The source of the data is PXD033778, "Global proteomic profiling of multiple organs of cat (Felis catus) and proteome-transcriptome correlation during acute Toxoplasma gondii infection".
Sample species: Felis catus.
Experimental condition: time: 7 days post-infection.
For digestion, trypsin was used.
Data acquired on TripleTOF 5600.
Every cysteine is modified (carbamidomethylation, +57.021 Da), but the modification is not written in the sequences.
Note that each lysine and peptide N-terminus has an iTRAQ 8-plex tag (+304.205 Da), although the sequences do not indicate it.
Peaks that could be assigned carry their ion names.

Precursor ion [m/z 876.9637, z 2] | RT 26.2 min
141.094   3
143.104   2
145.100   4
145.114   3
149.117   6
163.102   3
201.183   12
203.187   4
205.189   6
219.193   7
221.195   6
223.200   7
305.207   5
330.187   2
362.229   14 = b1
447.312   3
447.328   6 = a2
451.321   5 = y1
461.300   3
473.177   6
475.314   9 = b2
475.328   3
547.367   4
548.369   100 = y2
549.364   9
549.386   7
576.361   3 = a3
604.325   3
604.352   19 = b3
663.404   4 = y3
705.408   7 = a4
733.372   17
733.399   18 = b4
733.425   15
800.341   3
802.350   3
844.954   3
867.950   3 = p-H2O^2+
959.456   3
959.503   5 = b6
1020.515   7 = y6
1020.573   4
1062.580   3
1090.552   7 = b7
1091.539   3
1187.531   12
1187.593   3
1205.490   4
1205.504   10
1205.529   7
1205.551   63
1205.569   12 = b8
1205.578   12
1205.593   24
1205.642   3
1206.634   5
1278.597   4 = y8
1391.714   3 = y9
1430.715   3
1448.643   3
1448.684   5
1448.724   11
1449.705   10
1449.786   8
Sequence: GLEEPEMDPK
Conf.: high, 99%
Modified residues: only the fixed ones; Elemental formula: C62[13C]14H125N17[15N]2O25S; Explained intensity: 40%; Bonds covered: 8 of 9; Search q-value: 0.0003; Source protein: Uncharacterized protein (HNRNPUL2, A0ABI7YLJ9); Location: 498-507; Species: Felis catus; Measured neutral mass: 1751.913 Da